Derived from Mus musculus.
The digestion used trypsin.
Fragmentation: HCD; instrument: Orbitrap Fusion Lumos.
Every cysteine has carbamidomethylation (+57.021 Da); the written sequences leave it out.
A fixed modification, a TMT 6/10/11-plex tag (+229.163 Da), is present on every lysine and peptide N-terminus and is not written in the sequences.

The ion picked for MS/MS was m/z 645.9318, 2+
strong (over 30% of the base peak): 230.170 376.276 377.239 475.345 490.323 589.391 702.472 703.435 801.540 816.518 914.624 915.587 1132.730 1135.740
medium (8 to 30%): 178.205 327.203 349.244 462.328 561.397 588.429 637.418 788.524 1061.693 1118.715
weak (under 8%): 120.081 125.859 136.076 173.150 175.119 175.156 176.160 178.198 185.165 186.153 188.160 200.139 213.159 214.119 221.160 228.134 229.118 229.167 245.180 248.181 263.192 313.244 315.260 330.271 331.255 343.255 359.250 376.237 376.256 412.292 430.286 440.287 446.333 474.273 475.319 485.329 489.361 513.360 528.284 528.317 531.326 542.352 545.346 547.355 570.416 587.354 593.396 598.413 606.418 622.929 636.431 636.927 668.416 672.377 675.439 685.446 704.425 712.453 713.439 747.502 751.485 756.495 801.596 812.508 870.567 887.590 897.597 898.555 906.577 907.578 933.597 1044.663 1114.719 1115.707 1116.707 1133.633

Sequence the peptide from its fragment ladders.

Since the precursor at m/z 645.9318 has charge 2+, its neutral mass is 1289.849 Da.

Reading the y ions from the C-terminus, with water plus a proton (19.018) as the start:
y1 376.276: +357.258 = K(+229.16)
y2 475.345: +99.069 = V
y3 588.429: +113.084 = L/I
y4 702.472: +114.043 = N
y5 801.540: +99.068 = V
y6 914.624: +113.084 = L/I
Delta mass, final y ion to intact peptide (MH+): 376.23 = F with the terminal +229.16

b series, read from the N-terminus, beginning at a proton (1.007):
b1 377.239: +376.232 = F with the terminal +229.16
b2 490.323: +113.084 = L/I
b3 589.391: +99.068 = V
b4 703.435: +114.044 = N
b5 816.518: +113.083 = L/I
b6 915.587: +99.069 = V
Step from the final b ion to the whole peptide (MH+ - H2O): 357.26 = K(+229.16)

Answer: the peptide is FLVNLVK, with calculated mass 1289.848 Da. Note that the steps do not separate L from I.

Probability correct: 0.99
Peak identities:
imm. F	120.08
int(LV-CO)	185.17
int(NL-CO)	200.14
int(LV)	213.16
int(VN)	214.12
int(NL)	228.13
cleaved tag	230.17
int(LVN)	327.20
a1+	349.24
y1-NH3+	359.25
y1+	376.28
b1+	377.24
int(LVNL)	440.29
a2+	462.33
y2+	475.35
b2+	490.32
a3+	561.40
y3-H2O+	570.42
y3+	588.43
b3+	589.39
p-H2O++	636.93
p-NH3++	637.42
a4+	675.44
y4-NH3+	685.45
y4+	702.47
b4+	703.44
a5+	788.52
y5+	801.54
b5+	816.52
a6+	887.59
y6-NH3+	897.60
b6-NH3+	898.56
y6+	914.62
b6+	915.59